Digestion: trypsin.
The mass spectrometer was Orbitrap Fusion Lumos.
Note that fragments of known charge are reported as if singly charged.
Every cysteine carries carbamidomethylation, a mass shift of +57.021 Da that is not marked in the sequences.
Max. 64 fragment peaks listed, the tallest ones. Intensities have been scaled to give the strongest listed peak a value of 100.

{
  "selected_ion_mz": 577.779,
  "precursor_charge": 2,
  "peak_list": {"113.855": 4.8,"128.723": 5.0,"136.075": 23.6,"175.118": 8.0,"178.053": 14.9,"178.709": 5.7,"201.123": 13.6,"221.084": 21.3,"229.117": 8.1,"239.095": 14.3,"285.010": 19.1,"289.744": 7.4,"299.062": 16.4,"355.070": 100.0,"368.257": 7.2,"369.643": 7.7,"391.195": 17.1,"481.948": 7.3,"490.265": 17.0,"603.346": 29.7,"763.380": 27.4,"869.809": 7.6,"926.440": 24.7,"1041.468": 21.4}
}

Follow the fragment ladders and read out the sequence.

The precursor, m/z 577.779 with charge state 2+, has neutral mass 1153.543 Da.

y ladder (C-terminus first), start = water + proton (19.018):
y1 175.118: +156.100 = R
y3 391.195: +216.077 = perhaps D + T, or E + S (order unknown)
y4 490.265: +99.070 = V
y5 603.346: +113.081 = L/I
y6 763.380: +160.034 = C(+57.02)
y7 926.440: +163.060 = Y
y8 1041.468: +115.028 = D
Last y ion to MH+: 113.08 = L/I

Sequence with mass gaps: LDYCLV(216.077 Da)R. I and L are not distinguished.

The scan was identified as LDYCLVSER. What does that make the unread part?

216.077: SE, 216.075 by calculation
Its calculated mass is 1153.544 Da, and the precursor gives 1153.543.

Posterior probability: 99%
Peak annotations: 175.118: y1, 391.195: y3, 490.265: y4, 603.346: y5, 763.380: y6, 926.440: y7, 1041.468: y8, 229.117: b2, 201.123: a2, 136.075: imm(Y)